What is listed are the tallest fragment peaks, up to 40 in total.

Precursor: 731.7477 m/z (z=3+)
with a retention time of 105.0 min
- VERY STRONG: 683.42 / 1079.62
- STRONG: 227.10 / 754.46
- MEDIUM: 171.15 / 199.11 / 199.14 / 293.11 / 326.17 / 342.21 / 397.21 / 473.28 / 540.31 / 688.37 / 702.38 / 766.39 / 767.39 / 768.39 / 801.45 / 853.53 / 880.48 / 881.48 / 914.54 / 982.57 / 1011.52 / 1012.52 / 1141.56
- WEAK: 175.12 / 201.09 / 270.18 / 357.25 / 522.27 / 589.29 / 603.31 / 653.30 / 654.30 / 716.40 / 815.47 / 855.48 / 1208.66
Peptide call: VVAFAEALLAEPEVAPIGLGAR (prob. 99%)
Intensity explained: 71% | Source protein: aminomethyltransferase (Pden_2348, A1B4J4) | Location: 203-224 | Neutral mass: 2192.221 Da | Order not fixed by the main ion series: F4-A7, P16-I17, G18-A21
Matched peaks: {"175.12": "y1", "473.28": "y5", "683.42": "y7", "342.21": "y7++", "754.46": "y8", "853.53": "y9", "982.57": "y10", "1079.62": "y11", "540.31": "y11++", "1208.66": "y12", "199.14": "b2", "270.18": "b3", "688.37": "b7", "801.45": "b8", "914.54": "b9", "880.48": "y18-NH3++", "171.15": "a2", "199.11": "internal EP-CO", "201.09": "internal AE", "227.10": "internal EP", "326.17": "internal PEV", "397.21": "internal PEVA"}

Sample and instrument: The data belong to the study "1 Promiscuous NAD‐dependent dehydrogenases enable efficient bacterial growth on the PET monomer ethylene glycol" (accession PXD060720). The sample comes from Paracoccus denitrificans SD1. Recorded for this sample: material: cells. Proteins were cut into peptides with trypsin. Tandem mass spectra were obtained on Orbitrap Exploris 480 by means of HCD fragmentation.